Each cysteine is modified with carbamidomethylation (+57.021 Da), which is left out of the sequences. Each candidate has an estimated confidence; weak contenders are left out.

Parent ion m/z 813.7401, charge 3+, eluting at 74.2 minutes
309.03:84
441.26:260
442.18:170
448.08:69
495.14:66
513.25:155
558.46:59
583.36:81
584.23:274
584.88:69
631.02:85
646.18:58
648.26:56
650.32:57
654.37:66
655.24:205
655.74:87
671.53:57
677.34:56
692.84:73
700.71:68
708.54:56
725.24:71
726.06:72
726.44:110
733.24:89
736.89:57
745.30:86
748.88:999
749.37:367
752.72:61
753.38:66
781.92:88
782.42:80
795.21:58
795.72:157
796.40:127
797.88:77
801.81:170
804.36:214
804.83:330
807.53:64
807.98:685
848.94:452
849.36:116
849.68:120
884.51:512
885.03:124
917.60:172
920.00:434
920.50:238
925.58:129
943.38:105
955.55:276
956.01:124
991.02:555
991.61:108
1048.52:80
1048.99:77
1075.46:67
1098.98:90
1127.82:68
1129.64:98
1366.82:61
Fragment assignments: 441.26 = b5-18, 513.25 = b6-17, 583.36 = b7-18, 584.23 = b7-17 or y18-18^3+, 654.37 = b8-18, 655.24 = b8-17 or y21-18^3+, 700.71 = y14^2+, 725.24 = b9-18, 726.44 = b9-17, 733.24 = y23^3+ or y7, 748.88 = y15^2+, 796.40 = b10-18, 804.36 = y8, 807.98 = p-18^3+, 848.94 = y17^2+, 884.51 = y18^2+, 917.60 = y9, 920.00 = y19^2+, 925.58 = b11-18, 943.38 = b11, 955.55 = y20^2+, 991.02 = y21^2+, 1048.52 = y22^2+, 1098.98 = y23^2+, 1127.82 = y24^2+, 1129.64 = y11
Sequence: QGGTDAAAAAEPGGRPDLAALSVTSR
Match confidence: almost certain, 99%
PTMs: none; Elemental formula: C100H167N33O38; Share of listed intensity explained: 62%; Bond coverage: 13 of 25; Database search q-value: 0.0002; Protein match: Protein MON2 homolog (AB1Y20_007511, A0AB34IZ11)

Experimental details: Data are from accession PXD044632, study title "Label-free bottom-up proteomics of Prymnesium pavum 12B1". Taxon: Prymnesium parvum. The sample: strain: 12B1; material: lyophilized cell pellet; extract: tryptic peptides (urea/SDS lysate). The digesting enzyme was trypsin. MS/MS on Orbitrap Fusion, fragmentation by CID. Fragments were measured at unit resolution, so match them within 0.5 m/z.